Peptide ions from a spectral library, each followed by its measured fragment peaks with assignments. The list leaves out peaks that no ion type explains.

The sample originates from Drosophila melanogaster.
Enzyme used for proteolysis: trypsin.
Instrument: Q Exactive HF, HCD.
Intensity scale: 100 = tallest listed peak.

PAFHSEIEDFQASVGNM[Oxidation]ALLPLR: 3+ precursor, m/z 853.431
276.135 : 13 (int(FQ)) | 385.256 : 100 (y3) | 498.340 : 52 (y4) | 513.730 : 29 (b9^2) | 611.422 : 23 (y5) | 651.291 : 31 (b11^2) | 669.306 : 17 (b6) | 682.459 : 28 (y6) |
721.323 : 10 (b13-18^2) | 782.387 : 25 (b7) | 911.427 : 18 (b8) | 936.566 : 59 (y9-64) | 943.531 : 12 (y8) | 1000.565 : 82 (y9) | 1026.452 : 58 (b9) | 1035.630 : 14 (y10-64) |
1099.629 : 19 (y10) | 1122.665 : 18 (y11-64) | 1173.521 : 45 (b10) | 1186.676 : 28 (y11) | 1193.701 : 18 (y12-64) | 1257.688 : 21 (y12) | 1301.580 : 18 (b11) | 1372.612 : 17 (b12) |
1441.631 : 14 (b13-18) | 1540.695 : 10 (b14-18)
ID confidence: near certain

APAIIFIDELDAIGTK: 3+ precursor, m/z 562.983
120.081 : 22 (immonium F) | 147.113 : 9 (y1) | 169.098 : 17 (b2) | 201.124 : 7 (y4-17^2) | 217.082 : 7 (int(DE-28)) | 229.120 : 10 (int(ID)) | 233.166 : 9 (int(IF-28)) | 240.135 : 17 (b3) |
245.077 : 15 (int(DE)) | 248.162 : 10 (y2) | 261.161 : 8 (int(IF)) | 282.182 : 25 (int(PAI)) | 300.158 : 6 (int(LDA)) | 305.183 : 47 (y3) | 325.224 : 17 (a4) | 353.218 : 30 (b4) |
376.189 : 9 (int(FID)) | 395.267 : 16 (int(PAII)) | 418.268 : 21 (y4) | 438.308 : 13 (a5) | 445.281 : 6 (int(AIIF)) | 466.304 : 31 (b5) | 489.306 : 34 (y5) | 542.339 : 15 (int(PAIIF)) |
585.378 : 17 (a6) | 604.331 : 100 (y6) | 613.374 : 48 (b6) | 717.416 : 53 (y7) | 726.460 : 9 (b7) | 828.450 : 9 (y8-18) | 841.482 : 16 (b8) | 846.459 : 24 (y8) |
943.478 : 7 (y9-18) | 961.487 : 46 (y9) | 970.526 : 10 (b9) | 1074.579 : 6 (y10)
ID confidence: near certain

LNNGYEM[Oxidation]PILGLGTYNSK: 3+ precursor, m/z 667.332
183.150 : 75 (int(PI-28)) | 211.146 : 7 (int(PI)) | 228.135 : 15 (b2) | 265.117 : 8 (int(TY)) | 277.087 : 11 (int(EM[Oxidation])) | 331.163 : 8 (y3-17) | 348.188 : 17 (y3) | 511.252 : 16 (y4) |
562.259 : 8 (b5) | 612.297 : 17 (y5) | 669.322 : 62 (y6) | 674.275 : 12 (b6-17) | 691.306 : 11 (b6) | 782.398 : 14 (y7) | 821.320 : 21 (b7-17) | 838.344 : 40 (b7) |
839.434 : 93 (y8) | 934.491 : 8 (y9-18) | 952.514 : 100 (y9) | 1162.652 : 11 (y11)
ID confidence: near certain

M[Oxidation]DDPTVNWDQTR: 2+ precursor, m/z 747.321
263.070 : 46 (b2) | 378.098 : 34 (b3) | 404.229 : 21 (y3) | 519.252 : 19 (y4) | 705.338 : 25 (y5) | 819.372 : 68 (y6) | 918.443 : 20 (y7) | 1116.550 : 100 (y9)
ID confidence: near certain

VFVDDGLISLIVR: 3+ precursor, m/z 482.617
120.081 : 13 (immonium F) | 173.129 : 13 (int(IS-28)) | 175.119 : 11 (y1) | 201.124 : 7 (int(IS)) | 219.150 : 17 (a2) | 247.144 : 11 (b2) | 257.162 : 6 (y2-17) | 274.188 : 9 (y2) |
286.140 : 6 (int(DGL)) | 288.084 : 6 (int(DDG)) | 314.208 : 4 (int(LIS)) | 362.172 : 3 (int(FVD)) | 370.244 : 2 (y3-17) | 387.153 : 6 (int(VDDG)) | 387.272 : 34 (y3) | 401.167 : 8 (int(DDGL)) |
477.199 : 3 (int(FVDD)) | 500.356 : 23 (y4) | 569.377 : 2 (y5-18) | 587.388 : 100 (y5) | 605.295 : 3 (a6) | 633.290 : 7 (b6) | 700.474 : 25 (y6) | 718.379 : 4 (a7) |
746.372 : 5 (b7) | 870.579 : 3 (y8) | 985.610 : 3 (y9) | 1100.635 : 5 (y10)
ID confidence: near certain